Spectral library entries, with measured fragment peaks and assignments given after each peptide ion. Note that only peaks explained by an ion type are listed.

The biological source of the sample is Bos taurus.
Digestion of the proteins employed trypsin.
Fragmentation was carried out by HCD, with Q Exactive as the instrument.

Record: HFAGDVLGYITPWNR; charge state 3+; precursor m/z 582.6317
175.119 23 y1
185.165 93 VL-CO internal
187.144 19 IT-CO internal
213.160 39 VL internal
215.139 18 IT internal
244.091 20 AGD internal
285.136 13 b2
286.651 21 y4++
337.175 13 y5++
370.690 14 b7++
528.225 13 b5
572.294 100 y4
627.286 63 b6
673.342 88 y5
740.376 19 b7
786.426 35 y6
797.390 55 b8
960.466 37 b9
1006.505 29 y8
P(correct): 0.99